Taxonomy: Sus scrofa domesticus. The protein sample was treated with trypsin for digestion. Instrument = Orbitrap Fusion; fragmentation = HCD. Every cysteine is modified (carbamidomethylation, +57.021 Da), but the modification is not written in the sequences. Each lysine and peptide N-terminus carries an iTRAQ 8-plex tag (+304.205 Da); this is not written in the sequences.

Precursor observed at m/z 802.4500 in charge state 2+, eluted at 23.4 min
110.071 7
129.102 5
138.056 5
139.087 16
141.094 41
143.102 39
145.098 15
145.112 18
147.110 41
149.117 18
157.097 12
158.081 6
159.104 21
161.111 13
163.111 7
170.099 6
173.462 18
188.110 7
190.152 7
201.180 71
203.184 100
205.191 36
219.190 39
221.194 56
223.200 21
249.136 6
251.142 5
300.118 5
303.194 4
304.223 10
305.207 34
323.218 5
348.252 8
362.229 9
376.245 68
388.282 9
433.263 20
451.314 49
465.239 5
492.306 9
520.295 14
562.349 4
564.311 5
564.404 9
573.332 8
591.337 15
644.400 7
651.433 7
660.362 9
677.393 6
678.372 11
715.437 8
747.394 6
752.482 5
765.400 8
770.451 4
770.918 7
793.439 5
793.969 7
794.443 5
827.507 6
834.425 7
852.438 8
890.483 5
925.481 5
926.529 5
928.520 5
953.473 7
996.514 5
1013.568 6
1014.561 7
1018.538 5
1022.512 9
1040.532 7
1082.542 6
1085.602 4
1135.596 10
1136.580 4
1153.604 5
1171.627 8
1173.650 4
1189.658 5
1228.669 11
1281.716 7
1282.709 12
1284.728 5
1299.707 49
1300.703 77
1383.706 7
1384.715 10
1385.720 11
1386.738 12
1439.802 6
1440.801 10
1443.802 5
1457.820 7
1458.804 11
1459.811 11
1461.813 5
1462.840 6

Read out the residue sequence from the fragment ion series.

The neutral mass of the precursor (m/z 802.4500, 2+) is 1602.885 Da.

y ions in order from the C-terminus, measured from water plus a proton (19.018):
y1 451.314: +432.296 = K(+304.21)
y2 564.404: +113.090 = L/I
y3 651.433: +87.029 = S
y4 752.482: +101.049 = T
y6 926.529: +174.047 = a mass that would fit S + S
y7 1013.568: +87.039 = S
y9 1171.627: +158.059 = perhaps A + S, or G + T (order unknown)
MH+ - last y ion: 432.27 = perhaps Q, or A + G, after taking off the terminal +304.21 (order unknown)

b series | from N-terminus | start H+ (1.007):
b1 376.245: +375.238 = A with the terminal +304.21
b2 433.263: +57.018 = G
b3 520.295: +87.032 = S
b4 591.337: +71.042 = A
b5 678.372: +87.035 = S
b6 765.400: +87.028 = S
b7 852.438: +87.038 = S
b8 953.473: +101.035 = T
b10 1153.604: +200.131 = perhaps L/I + S, or T + V (order unknown)
Step from the last b ion to MH+ less water: 432.28 = K(+304.21)

Peptide matched to the spectrum: AGSASSSTSLK, computed mass 1602.904 Da. The ladders do not distinguish L from I.

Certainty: very strong
Fragment annotation:
348.252,a1
376.245,b1
433.263,b2
451.314,y1
492.306,a3
520.295,b3
564.404,y2
573.332,b4-H2O
591.337,b4
651.433,y3
660.362,b5-H2O
678.372,b5
747.394,b6-H2O
752.482,y4
765.400,b6
793.439,precursor-H2O²⁺
834.425,b7-H2O
852.438,b7
925.481,a8
926.529,y6
953.473,b8
1013.568,y7
1022.512,b9-H2O
1040.532,b9
1135.596,b10-H2O
1153.604,b10
1171.627,y9
1228.669,y10